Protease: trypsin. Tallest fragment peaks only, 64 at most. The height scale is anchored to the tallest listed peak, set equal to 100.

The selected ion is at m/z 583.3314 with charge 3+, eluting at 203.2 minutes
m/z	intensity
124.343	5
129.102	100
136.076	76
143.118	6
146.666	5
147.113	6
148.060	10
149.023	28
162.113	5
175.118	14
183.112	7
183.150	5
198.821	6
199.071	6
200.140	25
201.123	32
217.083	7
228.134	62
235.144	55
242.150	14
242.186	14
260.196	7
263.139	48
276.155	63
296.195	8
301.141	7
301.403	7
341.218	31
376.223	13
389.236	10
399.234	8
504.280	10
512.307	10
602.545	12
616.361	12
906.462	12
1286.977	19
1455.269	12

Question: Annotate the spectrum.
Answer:
136.076,Imm-Y
148.060,y1
235.144,a2
263.139,b2
276.155,y2
341.218,int VLQ
376.223,b3
389.236,y3
504.280,b4
616.361,y5
906.462,b8

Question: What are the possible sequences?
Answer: YVLQSVTDILNILKE
Estimated probability: 99%

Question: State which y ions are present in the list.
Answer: y1, y2, y3 and y5.

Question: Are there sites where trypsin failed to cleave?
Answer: The missed-cleavage count is 1, with no cut after K14.

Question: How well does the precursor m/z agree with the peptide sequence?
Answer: The expected m/z is 583.3329, making the error -2.5 ppm.

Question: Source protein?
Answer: Putative phosphoglycolate/pyridoxal phosphate phosphatase (A0A3Q0KDU9), residues 278 to 292; number of other genes with the same peptide: 1.